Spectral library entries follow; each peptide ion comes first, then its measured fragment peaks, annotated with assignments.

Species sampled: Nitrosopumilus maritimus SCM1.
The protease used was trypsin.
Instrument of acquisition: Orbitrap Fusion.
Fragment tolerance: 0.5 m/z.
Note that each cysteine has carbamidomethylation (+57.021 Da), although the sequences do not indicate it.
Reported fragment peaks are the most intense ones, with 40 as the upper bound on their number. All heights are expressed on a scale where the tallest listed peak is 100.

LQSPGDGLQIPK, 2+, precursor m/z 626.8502
131.19	38	?
208.13	13	?
216.08	7	?
224.15	8	b2-H2O
225.12	36	b2-NH3
226.11	8	?
242.15	86	b2
243.21	11	?
244.13	42	y2
299.17	8	?
312.13	11	b3-NH3
329.17	34	b3
330.23	9	?
357.22	11	y3
462.79	22	y9^2+
463.31	16	?
485.35	11	y4
497.31	10	y10-H2O^2+
497.82	9	?
506.23	15	y10^2+
506.75	16	?
568.30	20	?
638.33	8	?
653.42	6	?
655.44	24	y6
663.40	7	?
681.40	25	?
682.39	10	?
740.38	10	a8
750.71	10	?
768.42	24	b8
769.39	10	b8 isotope
771.53	8	?
827.52	23	y8
878.49	8	b9-H2O
924.56	95	y9
925.57	34	y9 isotope
1011.60	100	y10
1012.05	7	?
1012.58	56	?
P(correct): 0.99

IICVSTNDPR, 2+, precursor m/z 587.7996
120.09	10	?
129.13	13	?
131.08	10	?
133.04	10	?
147.15	8	?
159.08	13	?
199.19	35	a2
203.18	8	?
227.22	14	b2
231.16	8	?
232.12	13	?
251.19	17	?
260.18	7	?
272.20	100	y2
273.22	14	?
296.22	7	?
387.22	20	y3 or b3
424.28	8	?
530.81	15	?
553.26	10	?
579.34	11	?
624.35	14	?
625.37	7	?
682.40	12	?
689.32	36	y6
690.40	11	y6 isotope
725.41	23	?
726.38	8	?
781.49	8	?
788.40	19	y7 or b7
789.42	8	?
872.49	14	?
873.45	8	?
923.53	17	?
944.53	11	?
948.47	44	y8
949.43	21	y8 isotope
959.51	8	?
1016.49	18	?
1017.50	13	?
P(correct): 0.99

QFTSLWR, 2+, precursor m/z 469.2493
104.14	11	?
120.15	100	imm(F)
129.14	18	?
158.14	13	y1-NH3
159.17	22	imm(W)
175.20	41	y1
187.15	13	?
203.25	83	?
230.21	37	?
231.18	38	?
244.16	26	?
248.21	15	a2
251.19	40	?
252.20	11	?
258.16	14	b2-H2O
360.27	11	b3-NH3
361.29	42	y2
387.32	16	?
393.33	12	?
411.22	13	?
429.22	11	?
451.31	16	?
451.83	11	?
460.32	58	prec-H2O^2+
460.84	46	?
471.34	14	?
474.37	30	y3
506.87	16	?
534.44	28	?
535.40	11	?
561.39	48	y4
562.39	18	y4 isotope
564.34	22	?
564.83	15	?
662.46	79	y5
663.43	27	y5 isotope
671.45	22	?
672.48	11	?
785.51	31	?
786.48	20	?
P(correct): 0.99

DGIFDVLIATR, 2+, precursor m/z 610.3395
120.08	16	imm(F)
129.07	7	?
136.06	7	?
147.11	4	?
173.13	10	b2
175.13	10	y1
185.09	5	?
187.10	6	?
199.20	6	?
201.18	5	?
215.17	5	?
227.15	6	?
229.17	5	?
233.19	5	?
258.13	12	a3 or y2-H2O
263.14	9	?
276.21	7	y2
286.17	29	b3
347.26	19	y3
355.13	11	?
362.17	4	?
460.34	22	y4
461.31	6	y4 isotope
548.28	6	b5
566.30	5	?
573.44	43	y5
574.44	15	y5 isotope
601.33	5	?
616.42	4	?
630.39	4	?
640.43	6	?
672.46	32	y6
673.45	9	y6 isotope
703.45	5	?
743.54	5	?
787.53	54	y7
788.58	23	y7 isotope
801.41	5	?
934.60	100	y8
935.59	66	y8 isotope
P(correct): 0.99